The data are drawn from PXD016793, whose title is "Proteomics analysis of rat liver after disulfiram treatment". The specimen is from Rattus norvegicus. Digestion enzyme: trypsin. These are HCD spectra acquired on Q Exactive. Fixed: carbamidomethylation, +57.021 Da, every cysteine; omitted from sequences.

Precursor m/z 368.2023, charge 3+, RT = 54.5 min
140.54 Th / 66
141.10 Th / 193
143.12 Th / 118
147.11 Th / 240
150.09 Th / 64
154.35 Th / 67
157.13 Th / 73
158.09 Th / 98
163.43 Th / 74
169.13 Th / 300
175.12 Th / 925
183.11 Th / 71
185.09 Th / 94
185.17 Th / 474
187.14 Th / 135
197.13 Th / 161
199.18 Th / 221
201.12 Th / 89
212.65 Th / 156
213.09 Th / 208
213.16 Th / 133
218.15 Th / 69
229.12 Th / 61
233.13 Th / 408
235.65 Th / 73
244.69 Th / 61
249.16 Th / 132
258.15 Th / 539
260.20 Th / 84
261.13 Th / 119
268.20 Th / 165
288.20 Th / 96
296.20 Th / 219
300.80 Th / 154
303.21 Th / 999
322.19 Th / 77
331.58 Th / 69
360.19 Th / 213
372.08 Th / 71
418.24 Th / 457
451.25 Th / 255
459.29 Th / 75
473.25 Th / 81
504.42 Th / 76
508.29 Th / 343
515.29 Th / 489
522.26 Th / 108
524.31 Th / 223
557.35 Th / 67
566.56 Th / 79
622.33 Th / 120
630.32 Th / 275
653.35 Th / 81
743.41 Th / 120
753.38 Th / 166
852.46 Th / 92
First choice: M(+15.99)LVIDPDKR (confidence 99%)
Theoretical neutral mass: 1101.5852 Da | Precursor error: -0.1 ppm | Intensity explained: 59% | Cleavages seen: 7 of 8 | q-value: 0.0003 | Protein match: Mitogen-activated protein kinase 9 (Mapk9, P49186) | Taxon: Rattus norvegicus | Order taken from the database: M1-L2
Explained peaks: y1-NH3 (158.09), y1 (175.12), internal DP-CO (185.09), internal LV-CO (185.17), b2-CH4SO (197.13), internal ID-CO (201.12), internal DP (213.09), internal LV (213.16), internal ID (229.12), a2 (233.13), y4²⁺ (258.15), b2 (261.13), b3-CH4SO (296.20), y2 (303.21), b3 (360.19), y3 (418.24), y4 (515.29), b5-CH4SO (524.31), y5 (630.32), y6 (743.41)